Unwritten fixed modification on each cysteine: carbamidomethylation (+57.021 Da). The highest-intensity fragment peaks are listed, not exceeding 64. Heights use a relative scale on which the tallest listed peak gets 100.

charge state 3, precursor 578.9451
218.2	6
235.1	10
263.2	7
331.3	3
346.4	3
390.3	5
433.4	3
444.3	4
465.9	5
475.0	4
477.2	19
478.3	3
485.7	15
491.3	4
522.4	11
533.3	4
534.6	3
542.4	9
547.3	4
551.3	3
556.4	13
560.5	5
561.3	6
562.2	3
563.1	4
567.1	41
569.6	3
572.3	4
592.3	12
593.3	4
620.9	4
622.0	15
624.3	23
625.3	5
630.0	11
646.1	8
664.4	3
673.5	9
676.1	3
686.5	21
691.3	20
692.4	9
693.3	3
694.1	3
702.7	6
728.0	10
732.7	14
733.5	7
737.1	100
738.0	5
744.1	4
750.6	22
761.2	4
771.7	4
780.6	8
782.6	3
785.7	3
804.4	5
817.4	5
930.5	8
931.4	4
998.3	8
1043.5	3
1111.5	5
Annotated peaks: 218.2 [y2], 235.1 [a2], 263.2 [b2], 390.3 [y4], 433.4 [y8++], 477.2 [y5], 478.3 [y5 isotope], 556.4 [b9++], 572.3 [y10++], 592.3 [b5], 593.3 [b5 isotope], 622.0 [y11++], 624.3 [y6], 625.3 [y6 isotope], 630.0 [b10++], 673.5 [b11++], 686.5 [y12++], 728.0 [y13-H2O++], 737.1 [y13++], 750.6 [b13-H2O++], 1111.5 [b9]
Top hit: DFTEVYDKLFSGDAK - 0.99
Modified residues: none
Chemical formula: C79H115N17O27
Theoretical neutral mass: 1733.8148 Da
Precursor error: -0.8 ppm
Cleavages seen: 9 of 14
Protein's organism: Magallana gigas
Precursor neutral mass: 1733.813 Da

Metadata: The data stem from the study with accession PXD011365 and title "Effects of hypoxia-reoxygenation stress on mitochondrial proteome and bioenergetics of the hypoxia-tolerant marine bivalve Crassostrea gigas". Taxonomy: Magallana gigas. Recorded for this sample: material: gill mitochondria; extract: phosphoprotein-enriched mitochondrial proteins. Peptides were generated by digestion with trypsin. Fragments were measured at unit resolution, so match them within 0.5 m/z.